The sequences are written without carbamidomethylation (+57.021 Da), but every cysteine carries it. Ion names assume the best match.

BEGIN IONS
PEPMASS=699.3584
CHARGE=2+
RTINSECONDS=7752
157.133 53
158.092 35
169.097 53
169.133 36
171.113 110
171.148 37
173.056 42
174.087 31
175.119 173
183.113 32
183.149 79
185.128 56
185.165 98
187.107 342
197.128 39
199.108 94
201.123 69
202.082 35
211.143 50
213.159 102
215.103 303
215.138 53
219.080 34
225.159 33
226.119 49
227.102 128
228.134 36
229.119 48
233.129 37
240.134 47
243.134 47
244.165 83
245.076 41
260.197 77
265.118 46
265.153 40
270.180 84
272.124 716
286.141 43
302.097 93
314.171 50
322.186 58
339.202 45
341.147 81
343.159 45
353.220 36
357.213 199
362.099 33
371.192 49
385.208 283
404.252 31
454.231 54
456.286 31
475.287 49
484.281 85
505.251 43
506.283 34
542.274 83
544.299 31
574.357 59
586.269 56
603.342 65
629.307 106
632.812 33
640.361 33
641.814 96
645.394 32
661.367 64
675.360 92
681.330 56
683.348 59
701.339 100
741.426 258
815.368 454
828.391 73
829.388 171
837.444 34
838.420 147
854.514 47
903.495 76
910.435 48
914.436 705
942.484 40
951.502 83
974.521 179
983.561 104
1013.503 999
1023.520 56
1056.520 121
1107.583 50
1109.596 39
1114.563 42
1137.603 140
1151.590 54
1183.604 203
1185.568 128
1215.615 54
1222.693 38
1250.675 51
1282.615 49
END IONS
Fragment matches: 175.12 = y1 +R | 542.27 = y4 +GFY | 629.31 = y5 +S | 815.37 = y7 +DA | 914.44 = y8 +V | 1013.50 = y9 +V | 1183.60 = y11 +GI | 215.10 = b2 +DV | 272.12 = b3 +G | 385.21 = b4 +I | 484.28 = b5 +V | 158.09 = y1-NH3 | 187.11 = a2 | 357.21 = a4 | 171.11 = internal GI | 185.17 = internal IV-CO | 213.16 = internal IV | 270.18 = internal VGI | 286.14 = internal VDA | 314.17 = internal VVD
Top hit: DVGIVVDASGFYR
ID confidence: 0.99
Modified residues: none
Formula: C63H96N16O20
Monoisotopic mass: 1396.6987 Da
Error: +2.6 ppm
From protein: Uncharacterized protein (aq_1630, O67552)
Protein's organism: Aquifex aeolicus
Observed mass: 1396.702 Da
Peptide ends: one end was not made by the enzyme

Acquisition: Sampled organism(s): Aquifex aeolicus. Recorded for this sample: strain: VF5; material: cells; medium: SME mineral medium with thiosulfate under H2/CO2; time: late exponential phase; extract: total protein extract (5% SDS), S-Trap digestion. enzyme=trypsin. Run on Q Exactive, fragmented with HCD.